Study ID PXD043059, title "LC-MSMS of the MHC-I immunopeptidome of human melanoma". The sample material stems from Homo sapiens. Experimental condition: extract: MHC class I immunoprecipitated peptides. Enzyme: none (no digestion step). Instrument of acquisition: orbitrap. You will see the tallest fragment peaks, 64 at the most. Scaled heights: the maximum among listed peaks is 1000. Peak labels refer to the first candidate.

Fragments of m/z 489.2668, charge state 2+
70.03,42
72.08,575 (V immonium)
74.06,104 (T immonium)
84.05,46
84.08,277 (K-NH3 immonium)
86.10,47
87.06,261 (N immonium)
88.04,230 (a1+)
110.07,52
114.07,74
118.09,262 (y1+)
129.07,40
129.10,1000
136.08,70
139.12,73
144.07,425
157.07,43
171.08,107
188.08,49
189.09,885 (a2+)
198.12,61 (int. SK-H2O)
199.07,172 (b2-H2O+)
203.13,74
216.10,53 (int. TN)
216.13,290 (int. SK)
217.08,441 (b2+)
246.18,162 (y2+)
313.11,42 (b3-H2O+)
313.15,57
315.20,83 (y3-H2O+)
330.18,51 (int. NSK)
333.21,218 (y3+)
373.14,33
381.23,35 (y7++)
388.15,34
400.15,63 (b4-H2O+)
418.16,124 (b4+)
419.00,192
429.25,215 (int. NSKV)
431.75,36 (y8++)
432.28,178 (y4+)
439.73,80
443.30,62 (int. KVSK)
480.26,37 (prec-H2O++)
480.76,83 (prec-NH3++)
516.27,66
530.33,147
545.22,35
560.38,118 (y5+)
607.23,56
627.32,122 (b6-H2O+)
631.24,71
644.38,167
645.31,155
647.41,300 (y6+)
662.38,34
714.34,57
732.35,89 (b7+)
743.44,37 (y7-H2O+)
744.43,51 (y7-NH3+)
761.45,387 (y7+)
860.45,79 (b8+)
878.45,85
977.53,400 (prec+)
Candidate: DTNSKVSKV
Confidence: 0.99
Modified residues: none; Formula: C40H72N12O16; Explained intensity: 66%; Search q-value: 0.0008; From protein: Remodeling and spacing factor 1 (RSF1, Q96T23)